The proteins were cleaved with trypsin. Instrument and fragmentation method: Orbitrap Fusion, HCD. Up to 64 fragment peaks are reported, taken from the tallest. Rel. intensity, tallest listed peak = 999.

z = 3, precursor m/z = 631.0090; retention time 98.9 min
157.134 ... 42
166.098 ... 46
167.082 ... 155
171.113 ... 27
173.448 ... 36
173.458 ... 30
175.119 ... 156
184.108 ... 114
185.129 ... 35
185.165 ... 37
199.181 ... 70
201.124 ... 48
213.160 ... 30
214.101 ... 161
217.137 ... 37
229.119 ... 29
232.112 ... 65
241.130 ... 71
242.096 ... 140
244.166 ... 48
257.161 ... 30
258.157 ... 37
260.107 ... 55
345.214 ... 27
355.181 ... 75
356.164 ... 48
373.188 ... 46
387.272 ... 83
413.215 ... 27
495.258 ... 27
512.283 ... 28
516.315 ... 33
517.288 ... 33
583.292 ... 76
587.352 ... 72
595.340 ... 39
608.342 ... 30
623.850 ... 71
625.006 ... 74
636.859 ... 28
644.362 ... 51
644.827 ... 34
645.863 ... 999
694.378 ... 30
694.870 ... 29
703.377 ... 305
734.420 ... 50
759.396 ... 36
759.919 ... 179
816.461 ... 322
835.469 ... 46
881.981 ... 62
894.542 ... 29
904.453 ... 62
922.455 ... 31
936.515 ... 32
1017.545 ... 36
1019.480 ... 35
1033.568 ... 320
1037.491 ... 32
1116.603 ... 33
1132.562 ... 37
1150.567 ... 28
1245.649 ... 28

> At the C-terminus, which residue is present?
Arginine, R.

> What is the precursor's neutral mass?
It comes to 1890.005 Da, via (m/z − 1.00728) × 3.

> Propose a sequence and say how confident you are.
QMLIDTRPTTFAELVR (secure)

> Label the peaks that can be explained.
y1 = 175.119; y3 = 387.272; y4 = 516.315; y5 = 587.352; y6 = 734.420; y7 = 835.469; y8 = 936.515; y9 = 1033.568; y9(2+) = 517.288; y10(2+) = 595.340; y11(2+) = 645.863; y12(2+) = 703.377; y13(2+) = 759.919; y14(2+) = 816.461; y15(2+) = 881.981; b2 = 260.107; b3 = 373.188; y2-NH3 = 257.161; y11-H2O(2+) = 636.859; y12-H2O(2+) = 694.378; y12-NH3(2+) = 694.870; b2-H2O = 242.096; b3-H2O = 355.181; b3-NH3 = 356.164; b5-H2O = 583.292; a2 = 232.112; precursor-H2O(3+) = 625.006; int(LV-CO) = 185.165; int(ID-CO) = 201.124; int(LV) = 213.160; int(ID) = 229.119; int(TR) = 258.157